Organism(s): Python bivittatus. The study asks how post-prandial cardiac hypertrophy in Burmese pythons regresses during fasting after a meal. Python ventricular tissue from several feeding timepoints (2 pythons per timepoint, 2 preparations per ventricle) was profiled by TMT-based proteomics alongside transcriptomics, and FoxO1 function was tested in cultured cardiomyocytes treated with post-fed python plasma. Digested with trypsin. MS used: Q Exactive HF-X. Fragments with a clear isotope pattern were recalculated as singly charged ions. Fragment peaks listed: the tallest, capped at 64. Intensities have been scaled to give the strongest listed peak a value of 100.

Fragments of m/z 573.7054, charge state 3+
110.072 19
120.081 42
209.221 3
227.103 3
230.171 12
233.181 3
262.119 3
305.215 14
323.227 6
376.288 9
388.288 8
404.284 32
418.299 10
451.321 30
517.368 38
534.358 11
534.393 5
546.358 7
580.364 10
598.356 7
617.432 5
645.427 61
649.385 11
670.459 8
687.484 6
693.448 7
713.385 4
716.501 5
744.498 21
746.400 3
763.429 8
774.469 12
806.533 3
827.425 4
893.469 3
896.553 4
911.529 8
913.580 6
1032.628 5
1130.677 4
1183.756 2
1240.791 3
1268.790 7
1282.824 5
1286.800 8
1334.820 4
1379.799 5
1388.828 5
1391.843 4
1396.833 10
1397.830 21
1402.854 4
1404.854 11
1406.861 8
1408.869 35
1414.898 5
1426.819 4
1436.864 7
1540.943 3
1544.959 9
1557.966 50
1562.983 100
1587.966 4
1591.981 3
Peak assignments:
cleaved tag	305.215
b1	418.299
y1	451.321
y2	580.364
b3-17	670.459
b3	687.484
y3	693.448
y4	806.533
b5-17	896.553
b5	913.580
y6	1032.628
a8	1240.791
b8	1268.790
Shortlist:
  (tmtpro)-LLRPELLEK(tmtpro) 90%
Mods: a TMTpro tag on the N-terminus and a TMTpro tag on K9
Elemental formula: C67[13C]14H141N15[15N]4O20
Precursor error: -0.4 ppm
Backbone bonds with an ion: 6 of 8
Protein match: Prostaglandin-H2 D-isomerase (LOC103067226, A0A9F2KVL8)
Position in protein: 148-156
Organism: Python bivittatus
Observed mass: 1718.094 Da
Residues the ladder does not order: L2-R3, P4-E5